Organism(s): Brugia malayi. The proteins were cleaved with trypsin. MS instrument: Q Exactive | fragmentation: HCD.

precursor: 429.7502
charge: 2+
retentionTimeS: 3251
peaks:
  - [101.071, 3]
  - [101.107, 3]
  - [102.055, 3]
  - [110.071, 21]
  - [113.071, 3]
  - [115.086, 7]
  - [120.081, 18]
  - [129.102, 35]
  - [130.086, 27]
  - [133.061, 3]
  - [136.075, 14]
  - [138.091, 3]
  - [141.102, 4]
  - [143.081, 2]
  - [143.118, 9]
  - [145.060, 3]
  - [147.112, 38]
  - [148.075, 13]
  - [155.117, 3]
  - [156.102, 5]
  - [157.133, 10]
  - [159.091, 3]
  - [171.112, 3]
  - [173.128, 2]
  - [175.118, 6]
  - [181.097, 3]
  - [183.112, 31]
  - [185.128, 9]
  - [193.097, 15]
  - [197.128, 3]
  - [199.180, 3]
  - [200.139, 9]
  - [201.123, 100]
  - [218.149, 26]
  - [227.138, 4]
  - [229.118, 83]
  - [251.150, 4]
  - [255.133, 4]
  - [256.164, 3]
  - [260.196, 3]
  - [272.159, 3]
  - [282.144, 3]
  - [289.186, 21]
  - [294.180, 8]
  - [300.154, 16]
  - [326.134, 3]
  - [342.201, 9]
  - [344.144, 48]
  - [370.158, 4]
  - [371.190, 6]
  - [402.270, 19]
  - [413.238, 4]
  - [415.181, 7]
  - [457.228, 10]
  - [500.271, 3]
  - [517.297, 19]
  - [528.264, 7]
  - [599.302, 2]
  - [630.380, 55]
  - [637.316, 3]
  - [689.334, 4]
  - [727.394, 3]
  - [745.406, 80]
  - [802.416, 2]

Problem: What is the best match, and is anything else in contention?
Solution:
1) IDLDLAAK (very high)

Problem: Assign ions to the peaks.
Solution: a2 at 201.123; b2 at 229.118; y7 at 745.406; y6 at 630.380; int. DLD at 344.144; y1 at 147.112; y1-H2O at 129.102; y1-NH3 at 130.086; y2 at 218.149; y3 at 289.186; y5 at 517.297; y4 at 402.270; int. DLA at 300.154; int. LA-CO at 157.133; b4 at 457.228; y2-H2O at 200.139; b3 at 342.201; int. LA at 185.128; int. AA-CO at 115.086; int. DLAA at 371.190; int. LDLA at 413.238; y7-H2O at 727.394; y3-NH3 at 272.159; int. LAA at 256.164; imm(K) at 101.107; y5-NH3 at 500.271; int. AA at 143.081

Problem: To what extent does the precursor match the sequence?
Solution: Expected m/z 429.7502; deviation 0.0 ppm.

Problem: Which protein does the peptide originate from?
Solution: ATP-dependent DNA helicase (Bm4769, A0A1P6C2A9), residues 634 to 641 (shared; other genes: 1).

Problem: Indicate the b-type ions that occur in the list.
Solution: b2, b3 and b4.